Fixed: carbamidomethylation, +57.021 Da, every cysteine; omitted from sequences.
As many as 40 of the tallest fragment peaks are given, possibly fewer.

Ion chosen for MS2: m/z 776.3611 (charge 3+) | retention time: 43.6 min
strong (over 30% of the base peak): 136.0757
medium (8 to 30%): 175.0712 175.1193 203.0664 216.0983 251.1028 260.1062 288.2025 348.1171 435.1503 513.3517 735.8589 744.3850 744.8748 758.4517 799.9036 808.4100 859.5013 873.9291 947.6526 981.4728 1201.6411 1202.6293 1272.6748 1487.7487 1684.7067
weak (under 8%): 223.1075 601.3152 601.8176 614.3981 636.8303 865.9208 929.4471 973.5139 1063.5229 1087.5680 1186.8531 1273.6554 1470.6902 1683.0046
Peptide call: DSYSQMQSQAGGNNTGSTPLRK (confidence 99%)
Error: +0.3 ppm
Share of listed intensity explained: 82%
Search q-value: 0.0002
Protein match: Probable phospholipid-transporting ATPase IIB (ATP9B, O43861)
Residues: 504-525
Marked peaks:
imm(Y)	136.0757
y19++	981.4728
y7	758.4517
y12	1201.6411
y4	513.3517
y13	1272.6748
b3-H2O	348.1171
y17++	873.9291
y16-NH3++	799.9036
internal SQ	216.0983
y15++	744.3850
y16++	808.4100
a2	175.0712
y15	1487.7487
y8	859.5013
internal SY	251.1028
internal QM	260.1062
b2	203.0664
b4-H2O	435.1503
y15-NH3++	735.8589
y5	614.3981
y12++ 13C	601.8176
internal SY-CO	223.1075
y18-NH3++	929.4471
y12++	601.3152
y10	1087.5680
y13++	636.8303

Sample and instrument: Sample species: Homo sapiens. Conditions of this sample: strain: HEK 293 Jump In T-REx; material: cells; genotype: overexpression of strep-HA-tagged SLC15A3; treatment: doxycycline induction; dose: 1 µg/mL doxycycline; time: 24 h induction; medium: high-glucose DMEM with 10% FBS; extract: StrepTactin affinity purification. Protein cleavage by trypsin. Fragmentation: HCD; instrument: Q Exactive.